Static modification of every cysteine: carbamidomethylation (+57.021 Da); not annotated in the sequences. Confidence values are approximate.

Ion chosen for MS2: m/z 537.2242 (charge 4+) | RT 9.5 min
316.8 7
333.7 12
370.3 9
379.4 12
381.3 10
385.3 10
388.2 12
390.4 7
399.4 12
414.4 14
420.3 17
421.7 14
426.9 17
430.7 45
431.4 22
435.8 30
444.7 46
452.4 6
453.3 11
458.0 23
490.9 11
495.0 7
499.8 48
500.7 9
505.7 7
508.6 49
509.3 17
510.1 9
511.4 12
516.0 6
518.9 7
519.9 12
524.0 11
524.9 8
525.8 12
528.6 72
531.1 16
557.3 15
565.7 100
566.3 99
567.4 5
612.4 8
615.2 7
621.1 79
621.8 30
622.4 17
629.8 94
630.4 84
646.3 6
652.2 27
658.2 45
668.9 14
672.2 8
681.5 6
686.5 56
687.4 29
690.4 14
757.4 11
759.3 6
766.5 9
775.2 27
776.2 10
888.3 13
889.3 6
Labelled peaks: {"y4": 420.3, "y5": 557.3, "y6": 672.2, "y7": 759.3, "y9++": 508.6, "y10++": 565.7, "y11++": 629.8, "y12++": 686.5, "y13++": 766.5, "y17+++": 658.2, "b7": 775.2, "b7++": 388.2, "b8": 888.3, "b7-H2O or y13-H2O++": 757.4, "b7 13C": 776.2, "b8 13C": 889.3}
Proposed sequence: SSEHSSCLQDQQSDHSGEK
Assignment confidence: 0.99
Lower-ranked matches: none
PTMs: only the fixed ones
Formula: C82H128N28O38S
Calculated monoisotopic mass: 2144.8665 Da
Share of listed intensity explained: 32%
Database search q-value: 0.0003
Measured neutral mass: 2144.868 Da
Residues the ladder does not order: E3-S6, S16-K19

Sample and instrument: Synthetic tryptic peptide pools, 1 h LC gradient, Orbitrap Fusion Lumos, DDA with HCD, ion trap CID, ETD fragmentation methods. Experimental condition: run type: standard; material: synthetic tryptic peptide pool. Fragmentation: CID. Expect fragment mass errors of up to 0.5 m/z. No biological sample was used; the peptides were synthesised.